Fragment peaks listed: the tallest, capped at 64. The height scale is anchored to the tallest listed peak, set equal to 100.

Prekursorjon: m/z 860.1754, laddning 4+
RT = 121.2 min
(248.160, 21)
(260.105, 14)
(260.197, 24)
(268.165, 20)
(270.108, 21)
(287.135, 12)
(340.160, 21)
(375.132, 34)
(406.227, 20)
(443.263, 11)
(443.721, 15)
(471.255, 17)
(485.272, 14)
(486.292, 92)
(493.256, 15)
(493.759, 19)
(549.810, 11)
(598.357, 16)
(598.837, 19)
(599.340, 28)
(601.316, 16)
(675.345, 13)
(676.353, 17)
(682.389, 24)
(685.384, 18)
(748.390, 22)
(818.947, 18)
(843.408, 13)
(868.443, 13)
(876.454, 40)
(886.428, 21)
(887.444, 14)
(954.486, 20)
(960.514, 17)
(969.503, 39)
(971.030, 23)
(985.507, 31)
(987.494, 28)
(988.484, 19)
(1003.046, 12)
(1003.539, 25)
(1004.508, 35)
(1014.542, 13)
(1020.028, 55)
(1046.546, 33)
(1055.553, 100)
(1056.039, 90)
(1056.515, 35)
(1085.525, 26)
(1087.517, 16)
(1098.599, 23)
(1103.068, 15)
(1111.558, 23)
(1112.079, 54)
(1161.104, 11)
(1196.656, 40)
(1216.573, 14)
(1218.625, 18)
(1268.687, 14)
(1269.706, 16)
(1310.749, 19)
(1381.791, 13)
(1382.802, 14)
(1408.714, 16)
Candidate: VK(cam)EAISPDGMMPTDGPHTALNTLQQFDPELK (confidence 0.30); else (cam)-VKEAISPDGMMPTDGPHTALNTLQQFDPELK (confidence 0.05)
These differ only in where the modification sits.
Labelled peaks, assuming the first: y2 = 260.20, y4 = 486.29, y5 = 601.32, y6 = 748.39, y7 = 876.45, y8 = 1004.51, y10 = 1218.63, y18^3+ = 675.35, y20^2+ = 1111.56, b4 = 485.27, b5 = 598.36, b6 = 685.38, b9 = 954.49, b10 = 1085.53, b11 = 1216.57, y8-NH3 = 987.49, y8-H2O^2+ = 493.76, b2-NH3 = 268.17, internal PDG = 270.11, internal TLQQ = 471.26

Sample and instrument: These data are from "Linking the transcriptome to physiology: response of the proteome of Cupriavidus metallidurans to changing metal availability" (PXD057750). Derived from Cupriavidus metallidurans CH34. Experimental condition: medium: Tris-buffered mineral salt medium with sodium gluconate. Protein digestion was performed with trypsin. The instrument in this experiment was Orbitrap Exploris 480; ions were fragmented by HCD.